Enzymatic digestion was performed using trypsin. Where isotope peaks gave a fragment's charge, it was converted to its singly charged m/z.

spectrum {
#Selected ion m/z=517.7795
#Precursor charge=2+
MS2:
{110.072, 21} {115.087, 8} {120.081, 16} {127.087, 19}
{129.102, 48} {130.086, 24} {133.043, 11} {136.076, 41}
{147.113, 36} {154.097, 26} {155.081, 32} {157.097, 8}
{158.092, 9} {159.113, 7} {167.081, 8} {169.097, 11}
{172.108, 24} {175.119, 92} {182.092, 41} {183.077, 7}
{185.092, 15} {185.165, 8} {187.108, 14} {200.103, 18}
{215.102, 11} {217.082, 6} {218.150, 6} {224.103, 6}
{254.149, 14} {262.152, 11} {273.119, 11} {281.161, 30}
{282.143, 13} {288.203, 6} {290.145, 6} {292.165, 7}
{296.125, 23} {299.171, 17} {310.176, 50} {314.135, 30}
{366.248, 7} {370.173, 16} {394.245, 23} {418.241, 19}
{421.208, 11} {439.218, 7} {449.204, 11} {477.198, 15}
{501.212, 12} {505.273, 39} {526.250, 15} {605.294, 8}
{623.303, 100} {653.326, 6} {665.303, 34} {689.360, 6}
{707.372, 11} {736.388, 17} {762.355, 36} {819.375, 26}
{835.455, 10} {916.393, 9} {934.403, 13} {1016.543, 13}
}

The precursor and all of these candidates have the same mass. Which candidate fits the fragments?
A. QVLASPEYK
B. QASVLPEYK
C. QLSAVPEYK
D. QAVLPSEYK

Select D (QAVLPSEYK).

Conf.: 99%
Assignments: y1-H2O = 129.10, y1-NH3 = 130.09, imm Y = 136.08, y1 = 147.11, internal PS-CO = 157.10, internal PS-H2O = 167.08, a2 = 172.11, b2-H2O = 182.09, b2-NH3 = 183.08, internal PS = 185.09, b2 = 200.10, internal SE = 217.08, b3-H2O = 281.16, b3-NH3 = 282.14, y2-H2O = 292.17, internal PSE-H2O = 296.13, b3 = 299.17, y2 = 310.18, internal PSE = 314.14, b4-H2O = 394.25, y3-H2O = 421.21, y3 = 439.22, internal PSEY = 477.20, y4 = 526.25, y5-H2O = 605.29, y5 = 623.30, b7-H2O = 707.37, y6 = 736.39, y7 = 835.46